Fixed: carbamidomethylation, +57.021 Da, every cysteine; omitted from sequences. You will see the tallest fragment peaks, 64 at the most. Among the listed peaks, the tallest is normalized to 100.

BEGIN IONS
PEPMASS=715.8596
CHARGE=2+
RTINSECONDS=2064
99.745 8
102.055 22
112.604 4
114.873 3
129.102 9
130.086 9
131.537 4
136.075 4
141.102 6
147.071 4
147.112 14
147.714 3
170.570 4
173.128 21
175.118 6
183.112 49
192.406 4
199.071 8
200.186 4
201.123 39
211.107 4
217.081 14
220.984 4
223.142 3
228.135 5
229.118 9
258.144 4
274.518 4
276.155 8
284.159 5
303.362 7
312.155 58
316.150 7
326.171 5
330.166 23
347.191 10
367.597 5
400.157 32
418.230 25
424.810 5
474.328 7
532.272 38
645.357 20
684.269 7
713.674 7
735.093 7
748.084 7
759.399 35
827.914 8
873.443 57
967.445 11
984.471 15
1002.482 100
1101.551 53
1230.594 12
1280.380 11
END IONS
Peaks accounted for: y1 +K 147.11; y2 +E 276.16; y3 +A 347.19; y4 +A 418.23; y5 +N 532.27; y6 +L 645.36; y7 +N 759.40; y8 +N 873.44; y9 +E 1002.48; y10 +V 1101.55; y11 +E 1230.59; b2 +LS 201.12; b3 +E 330.17; y1-H2O 129.10; y1-NH3 130.09; y2-H2O 258.14; y9-H2O 984.47; b2-H2O 183.11; b3-H2O 312.16; a2 173.13; internal SE-H2O 199.07; internal EV-H2O 211.11; internal SE 217.08; internal NL 228.14; internal EV 229.12; internal SEV 316.15; Imm-E 102.06
Match: LSEVENNLNAAEK
Match confidence: confident, 99%
Other possibilities: none in contention
Modified residues: none
Calculated monoisotopic mass: 1429.7049 Da
Precursor mass error: -0.2 ppm
Explained intensity: 78%
Bonds covered: 11 of 12

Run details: Organism: Schistosoma mansoni. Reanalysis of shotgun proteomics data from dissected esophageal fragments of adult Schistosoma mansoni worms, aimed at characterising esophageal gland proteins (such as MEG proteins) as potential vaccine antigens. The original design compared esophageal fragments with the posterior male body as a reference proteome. Experimental condition: material: esophageal fragment of adult worm; time: adult, 45 days after mouse infection. Cleaved with trypsin. The measurements were made on Q Exactive HF.